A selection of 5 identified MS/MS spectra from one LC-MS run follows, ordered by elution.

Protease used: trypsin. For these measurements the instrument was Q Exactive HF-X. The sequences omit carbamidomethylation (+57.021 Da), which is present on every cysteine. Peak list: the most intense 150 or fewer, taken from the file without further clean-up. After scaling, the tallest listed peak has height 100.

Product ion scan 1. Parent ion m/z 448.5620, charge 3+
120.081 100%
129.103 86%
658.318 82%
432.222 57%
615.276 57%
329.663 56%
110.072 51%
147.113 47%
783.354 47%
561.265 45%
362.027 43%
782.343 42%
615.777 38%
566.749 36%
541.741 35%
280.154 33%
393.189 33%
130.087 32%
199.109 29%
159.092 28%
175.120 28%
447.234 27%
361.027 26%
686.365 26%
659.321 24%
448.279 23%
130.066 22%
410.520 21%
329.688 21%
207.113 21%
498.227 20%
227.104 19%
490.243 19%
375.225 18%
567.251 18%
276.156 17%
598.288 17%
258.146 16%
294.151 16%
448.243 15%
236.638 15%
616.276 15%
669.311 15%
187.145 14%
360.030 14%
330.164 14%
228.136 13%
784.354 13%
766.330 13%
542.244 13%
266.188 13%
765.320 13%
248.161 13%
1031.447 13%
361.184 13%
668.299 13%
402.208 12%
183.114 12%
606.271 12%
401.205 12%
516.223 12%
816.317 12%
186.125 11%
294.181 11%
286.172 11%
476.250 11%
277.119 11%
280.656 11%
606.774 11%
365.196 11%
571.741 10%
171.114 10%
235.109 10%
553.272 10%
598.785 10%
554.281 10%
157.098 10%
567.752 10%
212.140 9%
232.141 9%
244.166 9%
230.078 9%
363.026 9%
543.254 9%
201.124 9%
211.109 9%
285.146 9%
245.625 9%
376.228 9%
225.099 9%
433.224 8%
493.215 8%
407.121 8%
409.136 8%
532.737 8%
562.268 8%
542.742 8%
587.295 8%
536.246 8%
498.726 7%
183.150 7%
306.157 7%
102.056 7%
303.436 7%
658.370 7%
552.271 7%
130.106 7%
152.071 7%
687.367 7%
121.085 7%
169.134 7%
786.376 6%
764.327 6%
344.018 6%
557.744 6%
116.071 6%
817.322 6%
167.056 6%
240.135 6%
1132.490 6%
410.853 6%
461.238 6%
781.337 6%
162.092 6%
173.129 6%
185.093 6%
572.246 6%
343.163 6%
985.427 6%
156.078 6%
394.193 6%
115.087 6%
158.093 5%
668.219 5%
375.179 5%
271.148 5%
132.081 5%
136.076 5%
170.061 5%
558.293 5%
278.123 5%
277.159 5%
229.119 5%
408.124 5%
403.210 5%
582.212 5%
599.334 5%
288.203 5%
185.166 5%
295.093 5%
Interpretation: SPAHPPVPEAGER
Certainty: 99%
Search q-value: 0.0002
Fragment assignments: [(102.06, "imm(E)"), (110.07, "imm(H)"), (157.10, "a2"), (158.09, "y1-NH3"), (175.12, "y1"), (185.09, "b2"), (228.14, "a3"), (245.63, "b5^2"), (285.15, "b6-H2O^2"), (294.15, "b6^2"), (294.18, "int. PPV"), (306.16, "int. PAH"), (329.66, "y6^2"), (330.16, "y6^2+i"), (361.18, "y3"), (365.20, "a4"), (375.18, "b4-H2O"), (393.19, "b4"), (394.19, "b4+i"), (403.21, "int. PAHP"), (432.22, "y4"), (433.22, "y4+i"), (476.25, "y9^2"), (490.24, "b5"), (543.25, "y5-H2O"), (561.27, "y5"), (562.27, "y5+i"), (587.30, "b6"), (599.33, "int. PAHPPV"), (658.32, "y6"), (658.37, "a7"), (659.32, "y6+i"), (686.37, "b7"), (687.37, "b7+i")]

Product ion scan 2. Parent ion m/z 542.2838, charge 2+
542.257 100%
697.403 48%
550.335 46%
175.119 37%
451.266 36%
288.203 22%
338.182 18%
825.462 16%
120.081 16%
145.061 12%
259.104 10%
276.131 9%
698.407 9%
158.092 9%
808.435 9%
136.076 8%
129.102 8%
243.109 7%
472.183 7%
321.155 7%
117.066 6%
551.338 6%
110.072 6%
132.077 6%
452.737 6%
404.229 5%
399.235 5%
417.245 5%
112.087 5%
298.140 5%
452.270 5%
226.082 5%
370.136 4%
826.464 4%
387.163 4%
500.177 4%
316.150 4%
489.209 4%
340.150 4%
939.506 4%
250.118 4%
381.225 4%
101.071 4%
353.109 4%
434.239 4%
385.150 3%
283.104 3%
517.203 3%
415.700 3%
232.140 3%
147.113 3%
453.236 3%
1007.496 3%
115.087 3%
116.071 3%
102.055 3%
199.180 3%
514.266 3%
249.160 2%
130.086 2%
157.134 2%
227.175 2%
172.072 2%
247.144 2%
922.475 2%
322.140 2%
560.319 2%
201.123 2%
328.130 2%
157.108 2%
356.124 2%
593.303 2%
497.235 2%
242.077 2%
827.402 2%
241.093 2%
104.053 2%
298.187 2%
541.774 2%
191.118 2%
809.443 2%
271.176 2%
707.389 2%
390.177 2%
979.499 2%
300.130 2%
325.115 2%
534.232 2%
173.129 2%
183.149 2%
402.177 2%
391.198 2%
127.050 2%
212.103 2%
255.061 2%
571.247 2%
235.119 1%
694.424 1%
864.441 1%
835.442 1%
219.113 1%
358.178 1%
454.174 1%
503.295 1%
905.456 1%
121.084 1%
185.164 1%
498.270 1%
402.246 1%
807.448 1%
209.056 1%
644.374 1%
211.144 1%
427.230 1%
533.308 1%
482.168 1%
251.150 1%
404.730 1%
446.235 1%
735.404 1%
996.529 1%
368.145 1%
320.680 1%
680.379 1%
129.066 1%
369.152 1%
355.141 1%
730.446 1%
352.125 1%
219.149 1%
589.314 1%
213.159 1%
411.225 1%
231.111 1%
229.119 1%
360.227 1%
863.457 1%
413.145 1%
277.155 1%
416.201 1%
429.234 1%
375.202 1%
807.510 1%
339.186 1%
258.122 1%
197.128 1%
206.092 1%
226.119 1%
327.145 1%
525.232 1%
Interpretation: SGNQFVLYR
Certainty: 99%
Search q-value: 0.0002
Fragment assignments: [(101.07, "imm(Q)"), (112.09, "imm(R-NH3)"), (117.07, "a2"), (120.08, "imm(F)"), (121.08, "imm(F)+i"), (127.05, "b2-H2O"), (136.08, "imm(Y)"), (145.06, "b2"), (157.11, "y1-H2O"), (158.09, "y1-NH3"), (172.07, "int. GN"), (175.12, "y1"), (185.16, "int. VL-CO"), (213.16, "int. VL"), (219.15, "int. FV-CO"), (231.11, "a3"), (241.09, "b3-H2O"), (242.08, "b3-NH3"), (243.11, "int. NQ"), (247.14, "int. FV"), (249.16, "int. LY-CO"), (259.10, "b3"), (277.16, "int. LY"), (300.13, "int. GNQ"), (321.16, "y2-NH3"), (338.18, "y2"), (339.19, "y2+i"), (360.23, "int. FVL"), (370.14, "b4-NH3"), (375.20, "int. QFV"), (387.16, "b4"), (390.18, "int. NQF"), (434.24, "y3-NH3"), (451.27, "y3"), (452.27, "y3+i"), (517.20, "b5-NH3"), (533.31, "y4-NH3"), (534.23, "b5"), (550.34, "y4"), (551.34, "y4+i"), (680.38, "y5-NH3"), (697.40, "y5"), (698.41, "y5+i"), (808.44, "y6-NH3"), (809.44, "y6-NH3+i"), (825.46, "y6"), (826.46, "y6+i"), (922.48, "y7-NH3"), (939.51, "y7"), (979.50, "y8-NH3"), (996.53, "y8")]

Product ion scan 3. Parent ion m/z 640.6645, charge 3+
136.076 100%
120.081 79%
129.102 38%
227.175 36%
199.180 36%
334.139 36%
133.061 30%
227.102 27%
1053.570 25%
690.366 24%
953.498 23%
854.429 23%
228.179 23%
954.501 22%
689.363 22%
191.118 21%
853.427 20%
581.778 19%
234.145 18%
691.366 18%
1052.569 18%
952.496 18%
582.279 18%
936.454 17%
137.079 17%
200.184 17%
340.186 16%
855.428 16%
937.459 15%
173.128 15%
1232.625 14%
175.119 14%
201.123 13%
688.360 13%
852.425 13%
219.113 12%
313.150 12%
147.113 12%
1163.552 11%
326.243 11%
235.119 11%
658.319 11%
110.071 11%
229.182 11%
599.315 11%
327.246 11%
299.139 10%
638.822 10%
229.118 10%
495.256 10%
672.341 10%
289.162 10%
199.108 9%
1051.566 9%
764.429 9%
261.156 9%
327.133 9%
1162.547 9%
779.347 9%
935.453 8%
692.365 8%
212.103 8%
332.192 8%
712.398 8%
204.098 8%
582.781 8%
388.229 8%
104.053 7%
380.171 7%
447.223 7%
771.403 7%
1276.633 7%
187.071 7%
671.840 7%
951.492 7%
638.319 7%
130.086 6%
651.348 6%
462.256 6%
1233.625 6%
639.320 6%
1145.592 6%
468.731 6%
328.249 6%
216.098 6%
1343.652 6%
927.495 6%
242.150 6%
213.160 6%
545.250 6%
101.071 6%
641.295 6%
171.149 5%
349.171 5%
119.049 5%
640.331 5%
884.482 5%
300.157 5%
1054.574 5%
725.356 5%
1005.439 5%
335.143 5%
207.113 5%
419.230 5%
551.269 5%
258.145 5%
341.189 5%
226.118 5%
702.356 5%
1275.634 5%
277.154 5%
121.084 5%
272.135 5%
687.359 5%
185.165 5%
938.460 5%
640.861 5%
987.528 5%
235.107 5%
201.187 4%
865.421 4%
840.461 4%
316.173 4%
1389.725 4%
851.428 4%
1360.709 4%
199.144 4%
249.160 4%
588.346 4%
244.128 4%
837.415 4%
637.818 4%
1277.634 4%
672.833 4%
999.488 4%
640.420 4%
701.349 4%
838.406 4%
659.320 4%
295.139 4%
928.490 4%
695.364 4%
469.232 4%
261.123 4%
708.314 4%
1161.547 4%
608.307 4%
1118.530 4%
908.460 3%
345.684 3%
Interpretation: FADLIQSGTFQLHLDSK
Certainty: 99%
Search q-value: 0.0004
Fragment assignments: [(101.07, "imm(Q)"), (110.07, "imm(H)"), (120.08, "imm(F)"), (121.08, "imm(F)+i"), (129.10, "y1-H2O"), (130.09, "y1-NH3"), (147.11, "y1"), (191.12, "a2"), (219.11, "b2"), (234.15, "y2"), (300.16, "y5^2"), (334.14, "b3"), (335.14, "b3+i"), (349.17, "y3"), (419.23, "a4"), (447.22, "b4"), (462.26, "y4"), (599.32, "y5"), (608.31, "y11-NH3^2"), (671.84, "y12-H2O^2"), (672.34, "y12-H2O^2+i"), (688.36, "b6"), (695.36, "y6-NH3"), (712.40, "y6"), (840.46, "y7"), (987.53, "y8"), (1145.59, "y10"), (1232.63, "y11"), (1233.63, "y11+i"), (1343.65, "y12-NH3")]

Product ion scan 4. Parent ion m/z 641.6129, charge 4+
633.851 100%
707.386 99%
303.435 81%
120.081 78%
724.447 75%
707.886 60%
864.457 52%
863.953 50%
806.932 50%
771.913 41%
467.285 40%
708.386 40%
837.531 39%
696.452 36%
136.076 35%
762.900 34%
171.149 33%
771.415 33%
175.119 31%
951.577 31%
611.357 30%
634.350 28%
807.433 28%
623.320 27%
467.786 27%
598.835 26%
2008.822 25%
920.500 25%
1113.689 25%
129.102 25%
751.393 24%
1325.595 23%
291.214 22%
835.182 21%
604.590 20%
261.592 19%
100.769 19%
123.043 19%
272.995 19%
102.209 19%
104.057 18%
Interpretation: VQRLNLLNAQFAFDLYRALAAR
Certainty: 90%
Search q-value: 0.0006
Fragment assignments: [(120.08, "imm(F)"), (136.08, "imm(Y)"), (175.12, "y1"), (467.29, "y8^2"), (467.79, "y8^2+i"), (611.36, "b5"), (633.85, "y11^2"), (634.35, "y11^2+i"), (696.45, "a6"), (707.39, "y12^2"), (707.89, "y12^2+i"), (708.39, "y12^2+2i"), (724.45, "b6"), (762.90, "y13-NH3^2"), (771.42, "y13^2"), (771.91, "y13^2+i"), (806.93, "y14^2"), (807.43, "y14^2+i"), (837.53, "b7"), (863.95, "y15^2"), (864.46, "y15^2+i"), (920.50, "y16^2"), (951.58, "b8")]

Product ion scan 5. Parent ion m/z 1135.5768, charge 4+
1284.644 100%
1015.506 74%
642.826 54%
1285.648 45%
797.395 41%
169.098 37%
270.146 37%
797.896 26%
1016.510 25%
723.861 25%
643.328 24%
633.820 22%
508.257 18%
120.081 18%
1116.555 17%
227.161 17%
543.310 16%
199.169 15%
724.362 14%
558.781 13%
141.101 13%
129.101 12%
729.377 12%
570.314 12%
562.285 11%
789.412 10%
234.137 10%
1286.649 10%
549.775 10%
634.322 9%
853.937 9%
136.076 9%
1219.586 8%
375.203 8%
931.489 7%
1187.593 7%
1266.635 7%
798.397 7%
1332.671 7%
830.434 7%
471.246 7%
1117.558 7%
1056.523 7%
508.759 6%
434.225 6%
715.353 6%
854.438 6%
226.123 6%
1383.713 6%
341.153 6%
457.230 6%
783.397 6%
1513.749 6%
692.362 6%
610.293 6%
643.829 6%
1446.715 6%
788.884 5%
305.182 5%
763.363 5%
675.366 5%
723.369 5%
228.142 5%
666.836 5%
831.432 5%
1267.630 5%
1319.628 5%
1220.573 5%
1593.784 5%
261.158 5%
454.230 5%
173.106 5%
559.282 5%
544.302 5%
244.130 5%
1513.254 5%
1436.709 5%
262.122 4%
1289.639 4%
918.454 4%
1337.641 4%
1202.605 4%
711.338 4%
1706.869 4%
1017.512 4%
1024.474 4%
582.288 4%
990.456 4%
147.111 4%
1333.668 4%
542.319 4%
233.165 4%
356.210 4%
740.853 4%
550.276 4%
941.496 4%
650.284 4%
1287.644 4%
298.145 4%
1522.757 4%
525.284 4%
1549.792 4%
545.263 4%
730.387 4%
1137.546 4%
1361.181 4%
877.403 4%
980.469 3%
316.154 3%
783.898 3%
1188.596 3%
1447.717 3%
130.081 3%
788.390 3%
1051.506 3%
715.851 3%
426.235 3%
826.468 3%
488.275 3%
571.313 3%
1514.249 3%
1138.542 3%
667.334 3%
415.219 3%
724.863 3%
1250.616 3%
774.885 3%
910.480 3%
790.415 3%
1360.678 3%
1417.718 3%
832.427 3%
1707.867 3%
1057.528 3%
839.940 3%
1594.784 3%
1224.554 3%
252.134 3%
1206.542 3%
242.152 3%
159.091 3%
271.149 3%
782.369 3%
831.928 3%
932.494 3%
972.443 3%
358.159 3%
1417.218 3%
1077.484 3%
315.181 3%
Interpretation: ILEDVKQDDYLNFILFSGDVTTWKDSLVPATPENIQEASK
Certainty: 99%
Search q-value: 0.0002
Fragment assignments: [(120.08, "imm(F)"), (129.10, "y1-H2O"), (136.08, "imm(Y)"), (141.10, "int. PA-CO"), (147.11, "y1"), (159.09, "imm(W)"), (169.10, "int. PA"), (233.17, "int. FI-CO"), (242.15, "int. IQ"), (244.13, "int. KD"), (252.13, "int. PAT-H2O"), (261.16, "int. FI"), (270.15, "int. PAT"), (271.15, "int. PAT+i"), (305.18, "y3"), (315.18, "int. WK"), (316.15, "int. DVT"), (358.16, "int. LED"), (375.20, "int. LNF"), (415.22, "int. DSLV"), (434.23, "y4"), (454.23, "int. PENI"), (457.23, "int. LEDV"), (471.25, "b4"), (508.26, "y9^2"), (508.76, "y9^2+i"), (542.32, "a5"), (545.26, "y5-NH3"), (549.78, "y10-H2O^2"), (550.28, "y10-H2O^2+i"), (558.78, "y10^2"), (559.28, "y10^2+i"), (562.29, "y5"), (570.31, "b5"), (571.31, "b5+i"), (582.29, "int. PENIQ"), (610.29, "b10^2"), (633.82, "y12-H2O^2"), (634.32, "y12-H2O^2+i"), (642.83, "y12^2"), (643.33, "y12^2+i"), (643.83, "y12^2+2i"), (666.84, "b11^2"), (667.33, "b11^2+i"), (675.37, "y6"), (692.36, "y13^2"), (715.35, "b12-NH3^2"), (715.85, "b12-NH3^2+i"), (723.86, "b12^2"), (724.36, "b12^2+i"), (724.86, "b12^2+2i"), (788.39, "b13-H2O^2"), (788.88, "b13-NH3^2"), (789.41, "y7"), (790.42, "y7+i"), (797.40, "b13^2"), (797.90, "b13^2+i"), (798.40, "b13^2+2i"), (826.47, "b7"), (853.94, "b14^2"), (854.44, "b14^2+i"), (910.48, "b15^2"), (918.45, "y8"), (941.50, "b8"), (1015.51, "y9"), (1016.51, "y9+i"), (1017.51, "y9+2i"), (1056.52, "b9"), (1057.53, "b9+i"), (1116.56, "y10"), (1117.56, "y10+i"), (1187.59, "y11"), (1188.60, "y11+i"), (1219.59, "b10"), (1266.64, "y12-H2O"), (1267.63, "y12-H2O+i"), (1284.64, "y12"), (1285.65, "y12+i"), (1286.65, "y12+2i"), (1287.64, "y12+3i"), (1332.67, "b11"), (1333.67, "b11+i"), (1360.68, "y25^2"), (1361.18, "y25^2+i"), (1383.71, "y13"), (1417.22, "y26^2"), (1417.72, "y26^2+i"), (1446.72, "b12"), (1447.72, "b12+i"), (1513.25, "b26-H2O^2"), (1513.75, "b26-H2O^2+i"), (1514.25, "b26-H2O^2+2i"), (1593.78, "b13"), (1594.78, "b13+i"), (1706.87, "b14"), (1707.87, "b14+i")]